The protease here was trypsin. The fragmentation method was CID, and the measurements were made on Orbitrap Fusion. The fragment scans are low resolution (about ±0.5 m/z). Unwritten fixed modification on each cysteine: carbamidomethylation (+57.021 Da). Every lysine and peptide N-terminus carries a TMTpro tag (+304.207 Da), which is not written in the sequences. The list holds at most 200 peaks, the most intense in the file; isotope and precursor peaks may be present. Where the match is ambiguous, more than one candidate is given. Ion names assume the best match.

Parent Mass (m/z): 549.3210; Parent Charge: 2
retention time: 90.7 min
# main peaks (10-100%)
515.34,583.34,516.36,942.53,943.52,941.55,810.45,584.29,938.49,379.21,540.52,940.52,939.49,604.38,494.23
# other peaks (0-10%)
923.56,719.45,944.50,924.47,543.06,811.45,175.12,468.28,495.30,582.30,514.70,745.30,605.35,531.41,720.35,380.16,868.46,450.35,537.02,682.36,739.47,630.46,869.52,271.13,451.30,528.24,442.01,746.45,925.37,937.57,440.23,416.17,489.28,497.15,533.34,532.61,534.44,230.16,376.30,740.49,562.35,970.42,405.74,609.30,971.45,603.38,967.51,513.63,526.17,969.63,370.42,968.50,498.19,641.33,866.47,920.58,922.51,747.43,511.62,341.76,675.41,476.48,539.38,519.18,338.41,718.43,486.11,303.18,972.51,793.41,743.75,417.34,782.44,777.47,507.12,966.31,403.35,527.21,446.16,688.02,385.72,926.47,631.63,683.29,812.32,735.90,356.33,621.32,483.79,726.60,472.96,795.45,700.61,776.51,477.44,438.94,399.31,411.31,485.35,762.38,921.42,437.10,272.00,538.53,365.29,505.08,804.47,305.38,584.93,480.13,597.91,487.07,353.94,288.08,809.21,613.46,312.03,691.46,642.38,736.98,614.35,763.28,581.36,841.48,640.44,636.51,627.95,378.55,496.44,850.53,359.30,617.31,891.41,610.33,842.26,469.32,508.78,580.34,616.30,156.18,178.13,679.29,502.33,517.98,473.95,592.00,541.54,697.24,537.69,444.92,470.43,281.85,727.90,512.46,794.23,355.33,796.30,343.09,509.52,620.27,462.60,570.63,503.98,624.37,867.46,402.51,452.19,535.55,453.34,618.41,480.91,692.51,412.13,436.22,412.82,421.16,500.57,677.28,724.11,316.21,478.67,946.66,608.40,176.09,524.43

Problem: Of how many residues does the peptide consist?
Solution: The peptide has 7 residues.

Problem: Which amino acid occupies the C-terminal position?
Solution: R, arginine.

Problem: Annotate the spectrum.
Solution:
ion	m/z
y1	175.12
y5	515.34
y6	630.46
b1	468.28
b2	583.34
b3	682.36
b4	739.47
b5	810.45
b6	923.56
y2-17	271.13
a1	440.23
precursor-18^2	540.52
b1 M+1	469.32
y5 M+1	516.36
b2 M+1	584.29
y6 M+1	631.63
b3 M+1	683.29
b5 M+1	811.45
b6 M+1	924.47

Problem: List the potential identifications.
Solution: {"YDVGAIR": "very high, 98%"}

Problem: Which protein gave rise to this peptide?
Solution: RanBP2-like and GRIP domain-containing protein 3 (RGPD3, A6NKT7), residues 423 to 429 (shared; other genes: 4).